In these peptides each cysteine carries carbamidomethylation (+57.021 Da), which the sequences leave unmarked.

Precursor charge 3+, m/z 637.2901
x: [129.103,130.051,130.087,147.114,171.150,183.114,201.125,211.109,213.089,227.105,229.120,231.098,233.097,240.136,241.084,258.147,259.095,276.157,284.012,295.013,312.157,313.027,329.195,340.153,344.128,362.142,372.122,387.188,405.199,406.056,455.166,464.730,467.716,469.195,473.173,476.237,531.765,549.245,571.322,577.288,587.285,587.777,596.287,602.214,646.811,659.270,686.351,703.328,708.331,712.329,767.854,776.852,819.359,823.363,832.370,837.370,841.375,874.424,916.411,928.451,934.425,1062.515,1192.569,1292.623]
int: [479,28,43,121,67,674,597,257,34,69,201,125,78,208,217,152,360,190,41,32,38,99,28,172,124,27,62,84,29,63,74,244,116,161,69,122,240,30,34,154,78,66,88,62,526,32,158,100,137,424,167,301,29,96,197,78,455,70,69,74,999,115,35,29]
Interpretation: EVEEMTEKPEMTAEEK
Assignment confidence: 0.99
Could also be: -
Modifications: none
Formula: C78H128N18O33S2
Precursor mass error: +8.0 ppm
Share of listed intensity explained: 78%
From protein: Cilia- and flagella-associated protein 36 (CFAP36, Q96G28)
Location: 307-322
Organism: Homo sapiens
Measured neutral mass: 1908.848 Da
Assignments:
147.114,y1 +K
276.157,y2 +E
405.199,y3 +E
476.237,y4 +A
577.288,y5 +T
708.331,y6 +M
837.370,y7 +E
934.425,y8 +P
467.716,y8(2+)
1062.515,y9 +K
531.765,y9(2+)
596.287,y10(2+) +E
1292.623,y11 +T
646.811,y11(2+)
712.329,y12(2+) +M
776.852,y13(2+) +E
841.375,y14(2+) +E
229.120,b2 +EV
129.103,y1-H2O
130.087,y1-NH3
258.147,y2-H2O
387.188,y3-H2O
819.359,y7-H2O
916.411,y8-H2O
587.285,y10-H2O(2+)
587.777,y10-NH3(2+)
703.328,y12-H2O(2+)
767.854,y13-H2O(2+)
832.370,y14-H2O(2+)
211.109,b2-H2O
340.153,b3-H2O
469.195,b4-H2O
201.125,a2
213.089,int TE-H2O
227.105,int PE
231.098,int TE
233.097,int MT
241.084,int EE-H2O
259.095,int EE
344.128,int EMT-H2O
362.142,int EMT

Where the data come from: Sample origin: Homo sapiens. Fragmentation = HCD.